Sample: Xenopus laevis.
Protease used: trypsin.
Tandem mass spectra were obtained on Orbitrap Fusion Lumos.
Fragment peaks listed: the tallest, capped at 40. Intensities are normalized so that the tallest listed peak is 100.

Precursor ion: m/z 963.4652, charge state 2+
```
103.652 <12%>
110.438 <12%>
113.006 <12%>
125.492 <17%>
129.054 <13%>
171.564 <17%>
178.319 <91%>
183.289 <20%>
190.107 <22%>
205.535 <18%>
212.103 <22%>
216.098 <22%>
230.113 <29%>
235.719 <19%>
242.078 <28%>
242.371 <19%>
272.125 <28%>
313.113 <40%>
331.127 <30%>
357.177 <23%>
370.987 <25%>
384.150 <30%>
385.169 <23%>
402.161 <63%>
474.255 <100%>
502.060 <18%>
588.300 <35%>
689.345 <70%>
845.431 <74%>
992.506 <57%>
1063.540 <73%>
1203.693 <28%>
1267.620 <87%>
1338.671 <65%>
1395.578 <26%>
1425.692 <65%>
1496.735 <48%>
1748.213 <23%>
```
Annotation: 474.255 [y4], 1267.620 [y12], 845.431 [y8], 1063.540 [y10], 689.345 [y6], 1425.692 [y14], 1338.671 [y13], 992.506 [y9], 1496.735 [y15], 588.300 [y5], 331.127 [int DGSA], 230.113 [int SAA], 272.125 [b3], 216.098 [int TN], 212.103 [int NP]
Best hit: VDGSAASAGFAFGVTNPTEK
Match probability: 99%
Not ruled out: nothing close
Mods: none
Molecular formula: C84H128N22O30
Theoretical neutral mass: 1924.9167 Da
Mass error: -0.4 ppm
Matched intensity: 57%
Cleavages seen: 11 of 19
Observed mass: 1924.916 Da